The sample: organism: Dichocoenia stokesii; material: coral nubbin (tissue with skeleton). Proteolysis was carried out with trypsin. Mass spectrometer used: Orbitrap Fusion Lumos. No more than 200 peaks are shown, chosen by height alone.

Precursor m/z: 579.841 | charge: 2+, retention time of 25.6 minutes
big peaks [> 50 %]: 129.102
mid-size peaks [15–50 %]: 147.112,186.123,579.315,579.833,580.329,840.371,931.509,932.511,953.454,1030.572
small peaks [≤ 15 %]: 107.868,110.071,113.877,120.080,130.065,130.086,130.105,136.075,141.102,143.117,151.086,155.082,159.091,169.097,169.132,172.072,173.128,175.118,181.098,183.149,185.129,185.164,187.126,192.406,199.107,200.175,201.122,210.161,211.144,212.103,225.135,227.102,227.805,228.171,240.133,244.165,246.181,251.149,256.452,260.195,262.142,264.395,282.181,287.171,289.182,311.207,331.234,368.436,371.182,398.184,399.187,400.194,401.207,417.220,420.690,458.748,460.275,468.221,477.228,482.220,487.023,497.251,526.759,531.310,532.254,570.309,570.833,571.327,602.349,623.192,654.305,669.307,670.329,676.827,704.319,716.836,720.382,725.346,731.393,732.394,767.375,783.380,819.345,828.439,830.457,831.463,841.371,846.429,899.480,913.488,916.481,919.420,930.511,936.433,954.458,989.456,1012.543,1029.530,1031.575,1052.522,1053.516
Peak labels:
y1-H2O: 129.102
y1-NH3: 130.086
y1-H2O 13C: 130.105
y1: 147.112
a2: 200.175
b2-H2O: 210.161
b2-NH3: 211.144
b2: 228.171
y2: 260.195
b3-H2O: 311.207
y3: 331.234
y4: 460.275
y5: 531.310
p-H2O++: 570.833
p-NH3++: 571.327
y6: 602.349
y7: 731.393
y7 13C: 732.394
b8: 828.439
y8: 830.457
y8 13C: 831.463
b9: 899.480
y9-H2O: 913.488
y9: 931.509
y9 13C: 932.511
y10: 1030.572
y10 13C: 1031.575
Ranking:
* KVTVEAAEAIK | 99%
Theoretical neutral mass: 1157.6656 Da | Share of listed intensity explained: 40% | Cleavages seen: 10 of 10 | Precursor neutral mass: 1157.667 Da